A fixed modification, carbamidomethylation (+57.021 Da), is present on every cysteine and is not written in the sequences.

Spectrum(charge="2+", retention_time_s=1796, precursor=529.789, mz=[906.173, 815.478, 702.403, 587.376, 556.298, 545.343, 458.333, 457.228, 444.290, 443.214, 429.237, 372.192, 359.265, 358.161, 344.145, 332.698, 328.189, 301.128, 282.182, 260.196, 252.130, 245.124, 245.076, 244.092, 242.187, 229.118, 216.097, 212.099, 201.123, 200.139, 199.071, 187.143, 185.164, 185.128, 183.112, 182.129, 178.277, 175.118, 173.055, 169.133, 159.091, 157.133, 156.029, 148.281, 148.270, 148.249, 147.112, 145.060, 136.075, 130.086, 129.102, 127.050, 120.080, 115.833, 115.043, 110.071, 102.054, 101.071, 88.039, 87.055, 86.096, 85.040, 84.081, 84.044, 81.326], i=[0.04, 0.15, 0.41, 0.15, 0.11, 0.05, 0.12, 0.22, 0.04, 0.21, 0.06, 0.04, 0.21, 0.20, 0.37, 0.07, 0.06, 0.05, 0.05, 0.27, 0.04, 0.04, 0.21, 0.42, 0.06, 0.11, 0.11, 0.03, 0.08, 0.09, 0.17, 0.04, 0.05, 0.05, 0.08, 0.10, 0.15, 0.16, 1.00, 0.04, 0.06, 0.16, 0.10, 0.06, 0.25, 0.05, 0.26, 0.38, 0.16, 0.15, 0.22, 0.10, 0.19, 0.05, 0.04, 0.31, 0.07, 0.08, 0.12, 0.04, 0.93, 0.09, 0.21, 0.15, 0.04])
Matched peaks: 147.112 is y1; 260.196 is y2; 359.265 is y3; 458.333 is y4; 587.376 is y5; 702.403 is y6; 815.478 is y7; 173.055 is b2; 244.092 is b3; 129.102 is y1-18; 130.086 is y1-17; 242.187 is y2-18; 88.039 is a1; 145.060 is a2; 216.097 is a3; 157.133 is int. AL-28; 185.128 is int. AL; 201.123 is int. LD-28; 229.118 is int. LD; 245.076 is int. DE; 328.189 is int. EVV; 344.145 is int. DEV; 358.161 is int. LDE; 443.214 is int. DEVV; 457.228 is int. LDEV; 84.044 is Imm-E-18; 84.081 is Imm-K-17; 86.096 is Imm-L/I; 102.054 is Imm-E
Call: DGALDEVVLK
Confidence: high
Next best: -
Modified residues: none | Formula: C46H79N11O17 | Intensity explained: 69% | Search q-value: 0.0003 | Source protein: Procollagen-lysine,2-oxoglutarate 5-dioxygenase 1 (PLOD1, Q02809) | Species: Homo sapiens | Cleavage: one end was not made by the enzyme | Residues whose order the peaks leave open: D1-G2

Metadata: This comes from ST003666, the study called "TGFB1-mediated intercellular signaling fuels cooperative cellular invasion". Origin (species): Homo sapiens. Sample conditions: material: conditioned medium; strain: follower subpopulation. The proteins underwent trypsin digestion. Spectra from Thermo Orbitrap Fusion Lumos Tribrid, fragmentation method HCD.